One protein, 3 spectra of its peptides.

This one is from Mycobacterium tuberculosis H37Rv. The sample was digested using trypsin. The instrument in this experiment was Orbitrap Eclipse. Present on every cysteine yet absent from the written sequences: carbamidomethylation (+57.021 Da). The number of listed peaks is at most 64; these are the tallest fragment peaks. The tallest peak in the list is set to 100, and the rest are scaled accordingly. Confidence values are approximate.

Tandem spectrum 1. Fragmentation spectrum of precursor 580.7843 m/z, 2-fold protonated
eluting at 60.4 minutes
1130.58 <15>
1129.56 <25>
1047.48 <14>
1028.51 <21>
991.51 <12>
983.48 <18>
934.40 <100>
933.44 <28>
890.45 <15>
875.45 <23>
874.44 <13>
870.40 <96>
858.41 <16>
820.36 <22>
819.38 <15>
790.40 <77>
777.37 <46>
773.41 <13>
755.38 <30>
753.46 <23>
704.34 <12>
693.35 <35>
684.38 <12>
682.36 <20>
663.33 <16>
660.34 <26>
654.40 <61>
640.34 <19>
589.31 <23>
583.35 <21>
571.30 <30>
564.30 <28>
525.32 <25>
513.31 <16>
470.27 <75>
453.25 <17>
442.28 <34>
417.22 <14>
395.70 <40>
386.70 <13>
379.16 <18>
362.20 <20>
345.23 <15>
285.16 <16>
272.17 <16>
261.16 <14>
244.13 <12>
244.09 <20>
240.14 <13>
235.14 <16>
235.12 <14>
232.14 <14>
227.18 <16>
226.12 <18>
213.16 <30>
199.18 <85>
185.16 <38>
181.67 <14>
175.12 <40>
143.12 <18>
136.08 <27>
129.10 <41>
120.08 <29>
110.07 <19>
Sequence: LLDDDM(+15.99)PLGR [confident]
Assignments:
1130.58 <15> unknown
1129.56 <25> unknown
1047.48 <14> y_9
1028.51 <21> unknown
991.51 <12> unknown
983.48 <18> y_9-CH4SO
934.40 <100> y_8
933.44 <28> unknown
890.45 <15> unknown
875.45 <23> unknown
874.44 <13> unknown
870.40 <96> y_8-CH4SO
858.41 <16> unknown
820.36 <22> unknown
819.38 <15> y_7
790.40 <77> unknown
777.37 <46> unknown
773.41 <13> unknown
755.38 <30> unknown
753.46 <23> unknown
704.34 <12> y_6
693.35 <35> unknown
684.38 <12> unknown
682.36 <20> unknown
663.33 <16> unknown
660.34 <26> unknown
654.40 <61> unknown
640.34 <19> y_6-CH4SO
589.31 <23> y_5
583.35 <21> unknown
571.30 <30> unknown
564.30 <28> unknown
525.32 <25> y_5-CH4SO
513.31 <16> unknown
470.27 <75> unknown
453.25 <17> unknown
442.28 <34> y_4
417.22 <14> unknown
395.70 <40> unknown
386.70 <13> unknown
379.16 <18> unknown
362.20 <20> unknown
345.23 <15> y_3
285.16 <16> unknown
272.17 <16> unknown
261.16 <14> unknown
244.13 <12> unknown
244.09 <20> unknown
240.14 <13> unknown
235.14 <16> unknown
235.12 <14> unknown
232.14 <14> y_2
227.18 <16> b_2
226.12 <18> unknown
213.16 <30> unknown
199.18 <85> a_2
185.16 <38> unknown
181.67 <14> unknown
175.12 <40> y_1
143.12 <18> unknown
136.08 <27> unknown
129.10 <41> unknown
120.08 <29> unknown
110.07 <19> unknown
Likely also present: DKIGVM(+15.99)FGSPETTTGGK/3 at m/z 580.95, with 244.13 (b_2), 261.16 (y_3), 362.20 (y_4), 513.31 (b_5), 564.30 (y_6), 660.34 (b_6), 693.35 (y_7), 790.40 (y_8)

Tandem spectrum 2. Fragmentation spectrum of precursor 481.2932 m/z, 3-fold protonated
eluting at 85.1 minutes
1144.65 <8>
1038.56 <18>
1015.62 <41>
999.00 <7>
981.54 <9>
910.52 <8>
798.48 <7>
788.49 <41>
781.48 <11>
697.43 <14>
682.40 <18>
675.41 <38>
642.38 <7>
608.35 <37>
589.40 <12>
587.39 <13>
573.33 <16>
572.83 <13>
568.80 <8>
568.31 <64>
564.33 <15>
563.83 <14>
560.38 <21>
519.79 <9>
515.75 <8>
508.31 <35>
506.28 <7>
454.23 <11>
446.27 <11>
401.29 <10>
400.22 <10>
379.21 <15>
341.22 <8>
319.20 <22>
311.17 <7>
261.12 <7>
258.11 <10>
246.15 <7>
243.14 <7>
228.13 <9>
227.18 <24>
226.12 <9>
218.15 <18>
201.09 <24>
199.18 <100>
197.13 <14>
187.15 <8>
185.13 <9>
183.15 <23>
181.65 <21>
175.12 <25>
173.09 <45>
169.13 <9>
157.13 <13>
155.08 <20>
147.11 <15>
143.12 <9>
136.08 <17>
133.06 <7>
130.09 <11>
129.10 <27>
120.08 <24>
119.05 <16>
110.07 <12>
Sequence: LLAEGGLIDKITAK [confident]
Assignments:
1144.65 <8> y_11
1038.56 <18> unknown
1015.62 <41> y_10
999.00 <7> unknown
981.54 <9> unknown
910.52 <8> unknown
798.48 <7> unknown
788.49 <41> y_7
781.48 <11> unknown
697.43 <14> unknown
682.40 <18> unknown
675.41 <38> y_6
642.38 <7> unknown
608.35 <37> y_12²⁺
589.40 <12> unknown
587.39 <13> unknown
573.33 <16> y_11²⁺ 13C
572.83 <13> y_11²⁺
568.80 <8> unknown
568.31 <64> unknown
564.33 <15> y_11-H2O²⁺ 13C
563.83 <14> y_11-H2O²⁺
560.38 <21> y_5
519.79 <9> unknown
515.75 <8> unknown
508.31 <35> y_10²⁺
506.28 <7> unknown
454.23 <11> unknown
446.27 <11> unknown
401.29 <10> unknown
400.22 <10> unknown
379.21 <15> unknown
341.22 <8> internal GGLI
319.20 <22> y_3
311.17 <7> unknown
261.12 <7> unknown
258.11 <10> internal AEG
246.15 <7> unknown
243.14 <7> unknown
228.13 <9> internal GGL
227.18 <24> b_2
226.12 <9> unknown
218.15 <18> y_2
201.09 <24> unknown
199.18 <100> a_2
197.13 <14> unknown
187.15 <8> unknown
185.13 <9> unknown
183.15 <23> unknown
181.65 <21> unknown
175.12 <25> unknown
173.09 <45> unknown
169.13 <9> unknown
157.13 <13> unknown
155.08 <20> unknown
147.11 <15> y_1
143.12 <9> unknown
136.08 <17> unknown
133.06 <7> unknown
130.09 <11> y_1-NH3
129.10 <27> y_1-H2O
120.08 <24> unknown
119.05 <16> unknown
110.07 <12> unknown

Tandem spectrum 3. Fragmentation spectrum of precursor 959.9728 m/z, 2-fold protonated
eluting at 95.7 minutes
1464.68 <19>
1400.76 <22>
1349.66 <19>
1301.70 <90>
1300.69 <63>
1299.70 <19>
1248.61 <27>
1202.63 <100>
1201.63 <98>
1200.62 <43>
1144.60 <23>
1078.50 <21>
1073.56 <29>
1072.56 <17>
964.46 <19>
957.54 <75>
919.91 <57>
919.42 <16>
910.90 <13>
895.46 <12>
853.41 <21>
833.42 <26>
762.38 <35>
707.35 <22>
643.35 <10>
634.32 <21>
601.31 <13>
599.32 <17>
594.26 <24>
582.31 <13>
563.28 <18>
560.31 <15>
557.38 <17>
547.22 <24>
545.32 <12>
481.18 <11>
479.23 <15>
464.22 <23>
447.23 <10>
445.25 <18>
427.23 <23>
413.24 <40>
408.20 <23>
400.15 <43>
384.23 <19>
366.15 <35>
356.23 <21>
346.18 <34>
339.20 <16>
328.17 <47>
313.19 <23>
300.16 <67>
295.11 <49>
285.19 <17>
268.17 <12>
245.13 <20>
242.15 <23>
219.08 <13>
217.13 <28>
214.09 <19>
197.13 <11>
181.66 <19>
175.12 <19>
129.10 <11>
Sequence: AGLAAADTGLNMAGAAVDMAK [confident]
Assignments:
1464.68 <19> y_15
1400.76 <22> unknown
1349.66 <19> y_14
1301.70 <90> unknown
1300.69 <63> unknown
1299.70 <19> unknown
1248.61 <27> y_13
1202.63 <100> unknown
1201.63 <98> unknown
1200.62 <43> unknown
1144.60 <23> unknown
1078.50 <21> y_11
1073.56 <29> unknown
1072.56 <17> unknown
964.46 <19> y_10
957.54 <75> unknown
919.91 <57> unknown
919.42 <16> unknown
910.90 <13> unknown
895.46 <12> unknown
853.41 <21> unknown
833.42 <26> y_9
762.38 <35> y_8
707.35 <22> unknown
643.35 <10> unknown
634.32 <21> y_6
601.31 <13> unknown
599.32 <17> unknown
594.26 <24> unknown
582.31 <13> unknown
563.28 <18> y_5
560.31 <15> unknown
557.38 <17> unknown
547.22 <24> unknown
545.32 <12> unknown
481.18 <11> unknown
479.23 <15> unknown
464.22 <23> y_4
447.23 <10> unknown
445.25 <18> unknown
427.23 <23> unknown
413.24 <40> unknown
408.20 <23> unknown
400.15 <43> unknown
384.23 <19> b_5
366.15 <35> unknown
356.23 <21> a_5
346.18 <34> unknown
339.20 <16> unknown
328.17 <47> unknown
313.19 <23> b_4
300.16 <67> unknown
295.11 <49> unknown
285.19 <17> a_4
268.17 <12> unknown
245.13 <20> unknown
242.15 <23> b_3
219.08 <13> unknown
217.13 <28> unknown
214.09 <19> unknown
197.13 <11> unknown
181.66 <19> unknown
175.12 <19> unknown
129.10 <11> y_1-H2O
Likely also present: TAPFTVVGADPTSDIAVVR/2 at m/z 958.51, with 175.12 (y_1), 557.38 (y_5), 957.54 (y_9), 1072.56 (y_10), 1200.62 (y_12), 1299.70 (y_13)

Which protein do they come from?
Uncharacterized protein (Rv0756c, P71813).

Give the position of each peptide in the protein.
AGLAAADTGLNMAGAAVDMAK (17-37), LLDDDMPLGR (71-80), LLAEGGLIDKITAK (151-164).

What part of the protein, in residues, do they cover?
19% coverage, from 45 of 241 residues.